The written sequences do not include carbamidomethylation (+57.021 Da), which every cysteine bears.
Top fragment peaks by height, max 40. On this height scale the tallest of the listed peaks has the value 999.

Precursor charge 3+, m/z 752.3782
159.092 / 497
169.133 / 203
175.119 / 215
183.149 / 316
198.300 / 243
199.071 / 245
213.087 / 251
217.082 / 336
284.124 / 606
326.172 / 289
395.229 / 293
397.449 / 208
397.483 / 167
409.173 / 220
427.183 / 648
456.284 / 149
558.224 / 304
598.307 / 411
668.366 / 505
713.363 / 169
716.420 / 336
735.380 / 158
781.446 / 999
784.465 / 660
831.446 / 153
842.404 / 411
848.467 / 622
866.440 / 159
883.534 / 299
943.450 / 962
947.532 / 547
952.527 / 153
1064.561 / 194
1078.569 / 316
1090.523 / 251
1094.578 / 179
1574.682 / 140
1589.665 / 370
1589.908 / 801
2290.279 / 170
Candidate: KVDLPDIPADTFTENGFTFK (prob. 90%)
Calculated monoisotopic mass: 2254.1158 Da
Error: -1.3 ppm
Backbone bonds with an ion: 9 of 19
Order taken from the database: K1-L4, P5-D6, P8-D10, N15-F17, T18-K20
Annotation:
284.124,internal PAD
326.172,b3-NH3
395.229,y3
456.284,b4
668.366,b6
713.363,y6
781.446,b7
842.404,y7
943.450,y8
1064.561,b10
1090.523,y9

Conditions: Organism(s): Schistosoma mansoni. Experimental condition: material: esophageal fragment; time: adult, 45 days after mouse infection. The proteins underwent trypsin digestion.